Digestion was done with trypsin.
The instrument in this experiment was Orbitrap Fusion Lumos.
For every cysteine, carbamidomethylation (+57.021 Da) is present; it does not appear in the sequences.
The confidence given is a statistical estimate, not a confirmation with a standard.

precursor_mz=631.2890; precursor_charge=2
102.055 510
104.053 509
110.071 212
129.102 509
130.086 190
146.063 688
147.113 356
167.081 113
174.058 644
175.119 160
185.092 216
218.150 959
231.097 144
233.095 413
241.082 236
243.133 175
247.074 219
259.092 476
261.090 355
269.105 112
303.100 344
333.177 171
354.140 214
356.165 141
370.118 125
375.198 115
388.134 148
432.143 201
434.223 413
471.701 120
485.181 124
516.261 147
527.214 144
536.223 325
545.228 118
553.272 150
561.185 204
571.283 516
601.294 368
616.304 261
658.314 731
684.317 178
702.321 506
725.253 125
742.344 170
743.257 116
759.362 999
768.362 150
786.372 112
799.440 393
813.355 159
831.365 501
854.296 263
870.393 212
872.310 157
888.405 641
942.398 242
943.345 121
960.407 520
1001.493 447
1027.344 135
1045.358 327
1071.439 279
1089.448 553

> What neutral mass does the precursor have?
Result 1260.563 Da; calc: (m/z − 1.00728) × 2.

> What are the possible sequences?
EMLETGPEAER
Est. probability: 0.99

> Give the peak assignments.
759.362 = y7; 658.314 = y6; 888.405 = y8; 102.055 = a1; 104.053 = immonium M; 1001.493 = y9; 233.095 = a2; 601.294 = y5; 261.090 = b2; 870.393 = y8-H2O; 175.119 = y1; 356.165 = b3-H2O; 375.198 = y3

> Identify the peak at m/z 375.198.
m/z 375.198 represents y3, namely the last 3 residues (AER), charge 1+.

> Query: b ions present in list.
b2.

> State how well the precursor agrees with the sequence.
Calc. m/z 631.2901, error -1.7 ppm.

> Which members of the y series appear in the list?
y1, y3, y5, y6, y7, y8 and y9.